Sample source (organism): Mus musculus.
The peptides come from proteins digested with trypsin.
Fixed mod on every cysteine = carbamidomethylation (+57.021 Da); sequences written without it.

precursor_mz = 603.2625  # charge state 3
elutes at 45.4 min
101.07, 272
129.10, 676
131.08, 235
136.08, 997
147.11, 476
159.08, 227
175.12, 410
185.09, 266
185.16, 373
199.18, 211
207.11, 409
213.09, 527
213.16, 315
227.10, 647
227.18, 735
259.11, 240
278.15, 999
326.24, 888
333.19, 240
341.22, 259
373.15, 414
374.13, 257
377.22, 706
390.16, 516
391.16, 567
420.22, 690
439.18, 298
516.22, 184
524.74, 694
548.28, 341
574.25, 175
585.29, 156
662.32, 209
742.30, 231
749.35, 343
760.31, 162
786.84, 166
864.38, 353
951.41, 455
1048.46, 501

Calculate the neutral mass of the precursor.
Multiplying (m/z − 1.00728) by 3 gives a neutral mass of 1806.766 Da.

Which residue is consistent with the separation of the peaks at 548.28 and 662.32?
With a residue mass of 114.04, asparagine (N) matches the gap of 114.04.

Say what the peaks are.
175.12 -> y1 | 333.19 -> y3 | 420.22 -> y4 | 548.28 -> y5 | 662.32 -> y6 | 749.35 -> y7 | 864.38 -> y8 | 951.41 -> y9 | 1048.46 -> y10 | 524.74 -> y10^2 | 159.08 -> b2 | 760.31 -> b7 | 516.22 -> y10-NH3^2 | 742.30 -> b7-H2O | 131.08 -> a2 | 390.16 -> internal PEY | 439.18 -> internal PDPE | 574.25 -> internal PEYPS | 101.07 -> Q immonium | 136.08 -> Y immonium

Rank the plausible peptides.
#1 GTPDPEYPSDSNQSGTR: 0.99